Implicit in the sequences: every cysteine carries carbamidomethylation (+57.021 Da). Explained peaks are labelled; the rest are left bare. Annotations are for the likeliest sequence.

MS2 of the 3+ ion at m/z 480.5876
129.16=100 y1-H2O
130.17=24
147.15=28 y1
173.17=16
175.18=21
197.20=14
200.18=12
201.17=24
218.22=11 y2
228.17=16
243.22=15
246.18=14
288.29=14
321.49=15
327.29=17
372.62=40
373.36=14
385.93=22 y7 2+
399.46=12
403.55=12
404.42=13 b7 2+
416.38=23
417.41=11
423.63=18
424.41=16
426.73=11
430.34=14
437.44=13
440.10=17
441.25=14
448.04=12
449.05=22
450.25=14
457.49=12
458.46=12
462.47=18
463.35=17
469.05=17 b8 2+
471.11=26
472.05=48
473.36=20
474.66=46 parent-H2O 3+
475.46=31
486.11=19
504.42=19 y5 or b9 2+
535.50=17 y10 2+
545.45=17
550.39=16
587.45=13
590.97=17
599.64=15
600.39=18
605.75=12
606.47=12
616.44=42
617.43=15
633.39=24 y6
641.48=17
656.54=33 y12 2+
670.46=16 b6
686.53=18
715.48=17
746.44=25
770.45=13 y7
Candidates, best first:
* KLEVAEHEAQSAK [99%]
Precursor mass error: -0.4 ppm | Share of listed intensity explained: 28% | Bond coverage: 7 of 12 | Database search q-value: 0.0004 | Protein match: Kinectin-like (A0A913YVC4) | Position in protein: 830-842 | Species: Exaiptasia diaphana | Observed mass: 1438.741 Da | Order not shown by the fragments: L2-E3, V4-E6, A9-S11

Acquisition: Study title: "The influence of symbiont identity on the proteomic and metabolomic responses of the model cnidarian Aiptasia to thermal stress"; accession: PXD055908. The sample was taken from Exaiptasia diaphana. The sample: material: host tissue fraction (symbionts removed). Proteolysis: trypsin. How were the spectra acquired? On Orbitrap Fusion Lumos, using HCD. Fragment masses are of low resolution, good to about 0.5 m/z.